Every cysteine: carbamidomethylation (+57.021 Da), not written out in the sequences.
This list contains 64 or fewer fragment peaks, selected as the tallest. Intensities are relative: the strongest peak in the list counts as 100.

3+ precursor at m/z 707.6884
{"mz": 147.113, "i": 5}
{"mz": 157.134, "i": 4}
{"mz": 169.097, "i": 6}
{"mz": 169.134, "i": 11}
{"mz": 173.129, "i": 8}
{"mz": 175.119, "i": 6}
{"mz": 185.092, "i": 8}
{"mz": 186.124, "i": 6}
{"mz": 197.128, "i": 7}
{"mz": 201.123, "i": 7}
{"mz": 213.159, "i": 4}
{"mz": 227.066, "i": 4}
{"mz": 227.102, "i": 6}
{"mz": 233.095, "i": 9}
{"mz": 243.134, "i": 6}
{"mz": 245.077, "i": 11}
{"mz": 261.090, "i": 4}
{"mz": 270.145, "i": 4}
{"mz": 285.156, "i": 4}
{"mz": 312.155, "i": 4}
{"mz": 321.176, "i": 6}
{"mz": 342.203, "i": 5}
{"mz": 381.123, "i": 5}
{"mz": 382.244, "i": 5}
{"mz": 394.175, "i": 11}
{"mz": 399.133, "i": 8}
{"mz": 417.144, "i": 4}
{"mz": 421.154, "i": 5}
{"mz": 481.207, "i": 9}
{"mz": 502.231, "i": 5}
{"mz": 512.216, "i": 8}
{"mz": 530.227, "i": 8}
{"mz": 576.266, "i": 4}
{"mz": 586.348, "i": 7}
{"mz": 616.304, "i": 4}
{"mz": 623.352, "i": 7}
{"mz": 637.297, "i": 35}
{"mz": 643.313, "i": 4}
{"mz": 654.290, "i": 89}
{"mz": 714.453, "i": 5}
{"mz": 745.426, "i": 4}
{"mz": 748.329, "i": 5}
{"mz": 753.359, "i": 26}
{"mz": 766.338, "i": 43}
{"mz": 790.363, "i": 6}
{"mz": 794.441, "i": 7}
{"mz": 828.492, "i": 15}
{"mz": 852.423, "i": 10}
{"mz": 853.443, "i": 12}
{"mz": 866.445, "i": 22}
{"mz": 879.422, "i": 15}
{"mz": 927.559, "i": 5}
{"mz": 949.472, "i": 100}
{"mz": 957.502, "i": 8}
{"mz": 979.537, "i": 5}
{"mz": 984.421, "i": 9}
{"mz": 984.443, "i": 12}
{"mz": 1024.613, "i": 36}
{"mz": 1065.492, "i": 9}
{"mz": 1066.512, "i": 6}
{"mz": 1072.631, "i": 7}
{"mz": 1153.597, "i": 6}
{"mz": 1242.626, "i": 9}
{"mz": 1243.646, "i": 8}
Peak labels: 147.113 is y1, 321.176 is y3, 481.207 is y4, 637.297 is y6, 766.338 is y7, 879.422 is y8, 1065.492 is y10, 186.124 is b2, 382.244 is b4, 794.441 is b8, 957.502 is b9, 1242.626 is b12, 748.329 is y7-H2O, 169.097 is b2-NH3, 1153.597 is b11-H2O, 576.266 is int. PESVY
Putative peptide: GKPVPESVYVDAIEGVCSSK, probability 99%
Error: -1.2 ppm | Explained intensity: 24% | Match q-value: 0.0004 | Organism: Nematostella vectensis | Precursor neutral mass: 2120.043 Da

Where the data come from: The sample originates from Nematostella vectensis. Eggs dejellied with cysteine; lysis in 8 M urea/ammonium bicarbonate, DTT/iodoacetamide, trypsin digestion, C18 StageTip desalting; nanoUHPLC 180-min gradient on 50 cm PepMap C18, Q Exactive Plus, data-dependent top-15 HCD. Peptides were generated by digestion with trypsin. Processing: isotope clusters collapsed and converted to charge 1; other peaks left as measured.